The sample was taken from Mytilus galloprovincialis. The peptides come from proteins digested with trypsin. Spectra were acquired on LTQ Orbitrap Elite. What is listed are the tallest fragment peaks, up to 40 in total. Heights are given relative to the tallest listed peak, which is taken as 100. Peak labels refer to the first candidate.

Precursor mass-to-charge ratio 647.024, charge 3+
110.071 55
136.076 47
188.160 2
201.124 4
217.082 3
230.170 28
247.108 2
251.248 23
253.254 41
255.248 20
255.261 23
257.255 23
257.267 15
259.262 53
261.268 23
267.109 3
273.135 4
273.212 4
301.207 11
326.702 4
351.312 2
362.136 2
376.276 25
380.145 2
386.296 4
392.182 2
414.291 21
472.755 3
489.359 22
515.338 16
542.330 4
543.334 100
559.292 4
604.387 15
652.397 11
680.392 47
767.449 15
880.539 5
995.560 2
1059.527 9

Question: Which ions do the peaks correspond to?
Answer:
- y1 +K(tmt), 376.28
- y2 +I, 489.36
- y3 +D, 604.39
- y4 +Y, 767.45
- y5 +L, 880.54
- y6 +D, 995.56
- b1 +(tmt)-A, 301.21
- b2 +L, 414.29
- b3 +E, 543.33
- b4 +H, 680.39
- b6^2 +YT, 472.76
- b7 +D, 1059.53
- a1, 273.21
- a2, 386.30
- a3, 515.34
- a4, 652.40
- TD internal, 217.08
- EH internal, 267.11
- YTD-18 internal, 362.14
- YTD internal, 380.15
- DLY internal, 392.18
- imm(H), 110.07
- imm(Y), 136.08
- cleaved tag, 230.17

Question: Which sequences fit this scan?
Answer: (tmt)-ALEHYTDLYDIK(tmt) - 0.99

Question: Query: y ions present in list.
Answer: y1, y2, y3, y4, y5 and y6.

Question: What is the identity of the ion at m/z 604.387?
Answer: m/z 604.387 corresponds to y3, i.e. the last 3 residues (DIK), charge 1+.

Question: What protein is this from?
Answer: Clathrin heavy chain (MGAL_10B026917, A0A8B6GYC9), residues 632 to 643.